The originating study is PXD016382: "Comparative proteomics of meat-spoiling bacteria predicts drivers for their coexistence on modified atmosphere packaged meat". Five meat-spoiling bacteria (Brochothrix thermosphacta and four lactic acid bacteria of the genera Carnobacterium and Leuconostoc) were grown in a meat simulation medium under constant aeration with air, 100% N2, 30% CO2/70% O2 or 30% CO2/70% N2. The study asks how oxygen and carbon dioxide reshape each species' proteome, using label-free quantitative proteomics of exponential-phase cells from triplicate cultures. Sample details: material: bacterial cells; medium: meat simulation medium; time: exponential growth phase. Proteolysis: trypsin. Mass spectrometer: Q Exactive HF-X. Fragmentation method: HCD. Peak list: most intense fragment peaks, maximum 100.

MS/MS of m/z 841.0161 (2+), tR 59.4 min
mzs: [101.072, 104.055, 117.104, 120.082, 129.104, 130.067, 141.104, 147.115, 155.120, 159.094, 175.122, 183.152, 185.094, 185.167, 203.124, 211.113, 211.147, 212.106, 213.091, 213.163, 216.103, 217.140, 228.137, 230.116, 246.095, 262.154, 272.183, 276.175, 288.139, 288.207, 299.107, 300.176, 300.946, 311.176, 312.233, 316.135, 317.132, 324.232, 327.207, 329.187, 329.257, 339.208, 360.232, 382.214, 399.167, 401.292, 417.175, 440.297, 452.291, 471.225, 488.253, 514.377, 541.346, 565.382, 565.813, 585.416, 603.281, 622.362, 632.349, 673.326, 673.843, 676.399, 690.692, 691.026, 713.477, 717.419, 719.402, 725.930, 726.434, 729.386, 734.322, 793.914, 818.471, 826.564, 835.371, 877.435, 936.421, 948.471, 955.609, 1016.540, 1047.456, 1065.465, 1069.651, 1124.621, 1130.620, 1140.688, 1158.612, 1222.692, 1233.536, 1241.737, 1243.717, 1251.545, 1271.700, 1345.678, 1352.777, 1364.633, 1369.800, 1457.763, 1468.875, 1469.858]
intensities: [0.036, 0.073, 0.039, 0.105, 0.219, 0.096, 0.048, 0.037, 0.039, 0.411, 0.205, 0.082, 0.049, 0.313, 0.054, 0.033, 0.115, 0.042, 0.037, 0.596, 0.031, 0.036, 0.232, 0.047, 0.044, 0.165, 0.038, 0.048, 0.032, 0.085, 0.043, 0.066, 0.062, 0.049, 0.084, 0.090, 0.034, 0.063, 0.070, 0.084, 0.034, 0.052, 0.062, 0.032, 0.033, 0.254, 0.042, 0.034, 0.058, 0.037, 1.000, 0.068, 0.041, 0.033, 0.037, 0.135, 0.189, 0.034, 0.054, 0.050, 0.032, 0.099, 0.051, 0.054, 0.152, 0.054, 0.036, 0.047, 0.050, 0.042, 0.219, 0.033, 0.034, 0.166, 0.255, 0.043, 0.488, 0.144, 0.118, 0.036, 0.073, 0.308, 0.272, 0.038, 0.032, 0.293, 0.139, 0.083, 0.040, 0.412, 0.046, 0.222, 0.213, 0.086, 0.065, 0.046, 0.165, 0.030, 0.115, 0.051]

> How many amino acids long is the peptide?
15 residues.

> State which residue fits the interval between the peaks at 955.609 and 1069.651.
It works out to 114.042, which fits asparagine (N) (residue mass 114.043).

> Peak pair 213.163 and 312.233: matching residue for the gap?
Delta = 99.070; match: valine (V) (residue mass 99.068).

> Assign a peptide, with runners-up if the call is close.
IVVQTANELQAILIR 99%

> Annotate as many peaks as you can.
  101.072 immonium Q
  175.122 y1
  185.167 a2
  213.163 b2
  288.207 y2
  311.176 internal-VQT-H2O
  312.233 b3
  327.207 internal-VVQ
  329.187 internal-VQT
  401.292 y3
  440.297 b4
  514.377 y4
  541.346 b5
  585.416 y5
  676.399 y12-H2O++
  713.477 y6
  725.930 y13-H2O++
  726.434 y13-H2O++ 13C
  826.564 y7
  955.609 y8
  1069.651 y9
  1140.688 y10
  1241.737 y11
  1352.777 y12-NH3
  1369.800 y12
  1468.875 y13